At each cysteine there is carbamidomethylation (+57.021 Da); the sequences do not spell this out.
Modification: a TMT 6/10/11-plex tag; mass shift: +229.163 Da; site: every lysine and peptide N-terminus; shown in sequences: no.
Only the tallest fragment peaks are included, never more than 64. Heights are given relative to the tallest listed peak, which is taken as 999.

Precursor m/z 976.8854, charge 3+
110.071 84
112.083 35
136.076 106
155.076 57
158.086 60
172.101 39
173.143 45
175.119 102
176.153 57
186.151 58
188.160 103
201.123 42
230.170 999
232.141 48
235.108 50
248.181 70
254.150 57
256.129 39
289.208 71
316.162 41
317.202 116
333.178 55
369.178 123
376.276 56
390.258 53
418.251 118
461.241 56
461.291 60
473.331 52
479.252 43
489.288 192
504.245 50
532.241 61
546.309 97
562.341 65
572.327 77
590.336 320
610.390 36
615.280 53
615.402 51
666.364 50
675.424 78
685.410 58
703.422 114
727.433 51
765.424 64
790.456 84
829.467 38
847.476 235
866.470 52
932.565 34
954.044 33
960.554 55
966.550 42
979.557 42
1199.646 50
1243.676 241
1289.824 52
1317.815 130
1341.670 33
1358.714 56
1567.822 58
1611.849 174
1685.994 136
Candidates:
1) STATISGLKPGVDYTITVYAVTGR (prob. 0.99)
Modified residues: only the fixed ones; Elemental formula: C126[13C]8H220N30[15N]2O40; Explained intensity: 79%; Bonds covered: 17 of 23; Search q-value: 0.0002; From protein: Fibronectin (FN1, P02751); Location: 1592-1615; Protein's organism: Homo sapiens; Measured neutral mass: 2927.634 Da; Order not fixed by the main ion series: P10-V12, Y14-T15, Y19-T22
Marked peaks:
cleaved tag 230.170
b4 590.336
y11 1243.676
b7 847.476
b3 489.288
y15 1611.849
b13 1685.994
b9 1317.815
int PGVD 369.178
b2 418.251
b1 317.202
b5 703.422
imm(Y) 136.076
y1 175.119
b6 790.456
a5 675.424
b4-H2O 572.327
a1 289.208
a4 562.341
y7 765.424
int PGVDY 532.241
a3 461.291
b5-H2O 685.410
int PGV 254.150
y12 1358.714
b8 960.554
a2 390.258
a9 1289.824
y8 866.470
int SGLK 615.402
b11-H2O++ 727.433
int YA 235.108
y6 666.364
y2 232.141
int YTIT 479.252
b15-H2O++ 966.550
y9 979.557
int IS 201.123
y3-NH3 316.162
b7-H2O 829.467
a8 932.565
y12-NH3 1341.670

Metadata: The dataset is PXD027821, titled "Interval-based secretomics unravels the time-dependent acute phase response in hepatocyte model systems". The sample was obtained from Homo sapiens. Sample conditions: material: secretome (cell culture supernatant). Peptides were generated by digestion with trypsin. What were the spectra measured on? Q Exactive.